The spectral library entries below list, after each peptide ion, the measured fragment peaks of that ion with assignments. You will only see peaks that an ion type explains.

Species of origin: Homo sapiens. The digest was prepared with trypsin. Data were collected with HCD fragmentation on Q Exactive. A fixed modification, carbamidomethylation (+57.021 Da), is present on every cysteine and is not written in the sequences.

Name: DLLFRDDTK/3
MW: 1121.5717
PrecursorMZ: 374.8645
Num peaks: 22
120.081 191 immonium F
129.102 357 y1-H2O
130.086 154 y1-NH3
147.113 222 y1
201.123 999 a2
229.118 91 b2
230.150 98 y2-H2O
231.134 23 y2-NH3
248.160 540 y2
317.663 19 y5^2
363.186 38 y3
387.162 35 int(RDD)
391.196 126 y6^2
417.261 24 int(LFR)
419.205 15 int(FRD)
438.733 17 y7-H2O^2
447.737 179 y7^2
532.288 45 int(LFRD)
534.230 184 int(FRDD)
634.317 17 y5
763.380 10 y6-H2O
781.384 32 y6
Chance of being right: 0.99

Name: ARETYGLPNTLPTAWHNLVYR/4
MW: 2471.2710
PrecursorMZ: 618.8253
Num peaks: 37
110.072 182 immonium H
136.076 354 immonium Y
143.118 88 int(GL-CO)
159.092 179 immonium W
171.113 98 int(GL)
175.119 219 y1
181.097 110 int(PT-H2O)
184.108 72 int(PN-CO)
199.108 73 int(PT)
212.103 396 int(PN)
216.098 92 int(NT)
252.134 102 int(PTA-H2O)
270.145 85 int(PTA)
295.140 243 int(PNT-H2O)
313.151 343 int(PNT)
338.183 67 y2
382.209 99 int(GLPN)
401.221 152 y6^2
426.234 66 int(LPNT)
437.252 70 y3
529.780 89 y8^2
550.336 77 y4
561.300 146 y14^3
580.306 116 y9^2
628.830 925 y10^2
664.377 253 y5
678.320 624 b6
685.368 103 y11^2
763.409 656 a7
791.404 999 b7
801.437 323 y6
841.438 84 y14^2
987.516 195 y7
1058.554 104 y8
1103.557 68 b10
1159.597 58 y9
1256.653 419 y10
Chance of being right: 0.99